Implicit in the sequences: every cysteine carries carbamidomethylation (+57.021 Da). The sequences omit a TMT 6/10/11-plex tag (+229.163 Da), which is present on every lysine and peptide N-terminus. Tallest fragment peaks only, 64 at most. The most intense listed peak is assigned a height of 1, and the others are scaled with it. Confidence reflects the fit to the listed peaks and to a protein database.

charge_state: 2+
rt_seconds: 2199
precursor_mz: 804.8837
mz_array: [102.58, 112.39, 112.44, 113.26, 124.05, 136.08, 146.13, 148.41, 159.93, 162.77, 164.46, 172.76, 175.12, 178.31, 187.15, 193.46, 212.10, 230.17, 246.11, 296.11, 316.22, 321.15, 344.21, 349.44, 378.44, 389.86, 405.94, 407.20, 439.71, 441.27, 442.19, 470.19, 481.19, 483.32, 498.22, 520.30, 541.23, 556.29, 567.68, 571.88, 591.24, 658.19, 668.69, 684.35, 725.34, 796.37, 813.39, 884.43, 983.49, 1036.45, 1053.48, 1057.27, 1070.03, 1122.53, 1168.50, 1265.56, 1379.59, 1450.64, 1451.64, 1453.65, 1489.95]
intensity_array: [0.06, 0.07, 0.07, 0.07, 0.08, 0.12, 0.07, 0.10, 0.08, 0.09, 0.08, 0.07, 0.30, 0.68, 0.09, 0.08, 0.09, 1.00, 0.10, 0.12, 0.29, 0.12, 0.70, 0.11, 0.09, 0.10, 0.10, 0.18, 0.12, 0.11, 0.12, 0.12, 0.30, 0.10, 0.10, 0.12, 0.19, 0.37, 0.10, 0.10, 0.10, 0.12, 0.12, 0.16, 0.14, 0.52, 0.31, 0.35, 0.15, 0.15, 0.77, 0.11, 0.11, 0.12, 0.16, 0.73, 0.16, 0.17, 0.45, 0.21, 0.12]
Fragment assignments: y(1) = 175.12, y(3) = 498.22, y(5) = 725.34, y(6) = 796.37, y(8) = 1053.48, y(9) = 1168.50, y(10) = 1265.56, b(1) = 344.21, b(2) = 441.27, b(3) = 556.29, b(4) = 684.35, b(5) = 813.39, b(6) = 884.43, b(7) = 983.49, y(2)-NH3 = 321.15, y(3)-NH3 = 481.19, y(8)-NH3 = 1036.45, a(1) = 316.22, PDQE internal = 470.19, PDQEA internal = 541.23, Imm-Y = 136.08, whole tag = 230.17
Top candidate: NPDQEAVQCYR (99%)
Precursor error: -2.3 ppm; Intensity explained: 59%; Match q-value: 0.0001; From protein: Lactase/phlorizin hydrolase (Lct, F8VPT3); Organism: Mus musculus

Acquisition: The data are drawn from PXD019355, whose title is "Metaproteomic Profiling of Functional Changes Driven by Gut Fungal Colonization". The analysed material came from Mus musculus. Gnotobiotic mice were colonized with a bacterial consortium, a fungal consortium, both, or kept germ-free to study how gut fungi change the host proteome. Jejunal tissue was analysed with TMT 6-plex labelling, with several samples mixed in each run. The sample: material: jejunal tissue. Digestion was done with trypsin. Fragment spectra were generated by HCD and measured on Orbitrap Fusion Lumos.